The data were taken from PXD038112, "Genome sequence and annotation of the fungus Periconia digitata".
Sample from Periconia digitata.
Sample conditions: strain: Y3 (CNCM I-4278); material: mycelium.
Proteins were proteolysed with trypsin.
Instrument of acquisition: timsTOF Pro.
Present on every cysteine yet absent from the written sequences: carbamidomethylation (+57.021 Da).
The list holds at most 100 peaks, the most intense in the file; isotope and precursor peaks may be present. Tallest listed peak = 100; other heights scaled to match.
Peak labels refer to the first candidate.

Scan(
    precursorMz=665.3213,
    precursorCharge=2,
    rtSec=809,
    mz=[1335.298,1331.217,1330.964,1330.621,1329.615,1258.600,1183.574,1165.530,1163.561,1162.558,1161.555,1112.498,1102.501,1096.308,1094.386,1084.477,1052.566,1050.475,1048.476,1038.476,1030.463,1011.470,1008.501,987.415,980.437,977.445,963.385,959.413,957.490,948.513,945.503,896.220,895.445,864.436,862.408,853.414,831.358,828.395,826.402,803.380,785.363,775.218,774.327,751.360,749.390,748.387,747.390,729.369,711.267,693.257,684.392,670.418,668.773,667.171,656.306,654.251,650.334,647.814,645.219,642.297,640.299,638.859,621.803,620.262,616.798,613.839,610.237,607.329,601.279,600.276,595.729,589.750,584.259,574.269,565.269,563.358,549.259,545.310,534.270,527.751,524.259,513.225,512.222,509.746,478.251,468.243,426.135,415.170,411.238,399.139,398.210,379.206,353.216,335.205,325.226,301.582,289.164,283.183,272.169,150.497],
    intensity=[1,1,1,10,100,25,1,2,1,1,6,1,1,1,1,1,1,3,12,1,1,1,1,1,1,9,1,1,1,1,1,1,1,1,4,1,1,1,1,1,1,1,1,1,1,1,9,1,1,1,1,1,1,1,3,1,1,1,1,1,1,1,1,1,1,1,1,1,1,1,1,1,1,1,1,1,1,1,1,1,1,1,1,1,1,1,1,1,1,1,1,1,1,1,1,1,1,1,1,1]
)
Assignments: 335.205: b(4)-H2O, 353.216: b(4), 468.243: b(5), 478.251: y(4), 565.269: b(6)-H2O, 601.279: internal-PATTTE, 650.334: y(6), 729.369: y(7)-H2O, 747.390: y(7), 748.387: y(7) isotope, 749.390: y(7) 2nd isotope, 751.360: b(8), 862.408: y(8), 959.413: y(9)-H2O, 977.445: y(9), 1030.463: y(10)-H2O, 1048.476: y(10), 1161.555: y(11), 1162.558: y(11) isotope, 1163.561: y(11) 2nd isotope, 1165.530: b(12)-H2O, 1258.600: y(12)
Proposed sequence: APLADDPATTTEK
Reliability: 99%
Not ruled out: n/a
Molecular formula: C56H92N14O23
Mass error: -13.5 ppm
Bonds covered: 9 of 12
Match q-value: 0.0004
Observed mass: 1328.628 Da